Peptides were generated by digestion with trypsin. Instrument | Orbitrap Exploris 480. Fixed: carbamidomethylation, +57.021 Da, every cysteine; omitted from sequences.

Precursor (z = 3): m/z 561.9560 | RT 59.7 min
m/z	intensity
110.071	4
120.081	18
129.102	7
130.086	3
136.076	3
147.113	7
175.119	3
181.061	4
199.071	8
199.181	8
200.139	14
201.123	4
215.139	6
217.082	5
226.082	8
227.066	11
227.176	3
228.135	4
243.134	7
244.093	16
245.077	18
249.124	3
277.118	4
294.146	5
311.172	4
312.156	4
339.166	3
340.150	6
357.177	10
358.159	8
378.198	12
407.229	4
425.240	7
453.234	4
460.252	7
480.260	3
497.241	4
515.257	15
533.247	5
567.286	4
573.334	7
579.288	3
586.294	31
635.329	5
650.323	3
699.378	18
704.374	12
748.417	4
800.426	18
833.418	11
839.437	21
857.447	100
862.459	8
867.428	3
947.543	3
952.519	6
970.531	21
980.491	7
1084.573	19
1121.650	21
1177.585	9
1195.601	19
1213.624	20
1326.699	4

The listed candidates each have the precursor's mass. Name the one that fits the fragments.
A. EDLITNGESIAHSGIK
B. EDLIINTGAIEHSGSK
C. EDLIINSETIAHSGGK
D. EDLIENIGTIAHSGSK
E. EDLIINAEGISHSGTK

It's D: EDLIENIGTIAHSGSK. The counts of b and y ions that match are 5 for A, 7 for B, 5 for C, 13 for D and 5 for E.

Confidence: confident, 99%
Peak assignments: H immonium at 110.071 | y1-H2O at 129.102 | y1-NH3 at 130.086 | y1 at 147.113 | int. LI-CO at 199.181 | int. NI-CO at 200.139 | int. TI at 215.139 | a2 at 217.082 | int. EN-H2O at 226.082 | b2-H2O at 227.066 | int. LI at 227.176 | int. NI at 228.135 | int. IE at 243.134 | int. EN at 244.093 | b2 at 245.077 | y5-H2O^2 at 249.124 | int. IEN-H2O at 339.166 | b3-H2O at 340.150 | int. IEN at 357.177 | b3 at 358.159 | y4 at 378.198 | b4-H2O at 453.234 | y5-H2O at 497.241 | y5 at 515.257 | y6 at 586.294 | y7 at 699.378 | y8 at 800.426 | y9-H2O at 839.437 | y9 at 857.447 | y10-H2O at 952.519 | y10 at 970.531 | y11 at 1084.573 | y12-H2O at 1195.601 | y12 at 1213.624 | y13 at 1326.699
Apparently also in the isolation window: AAFEMIGEVR [z=2] - y1 at 175.119 | y4 at 460.252 | y5 at 573.334 | y6 at 704.374 | y7 at 833.418 | y8 at 980.491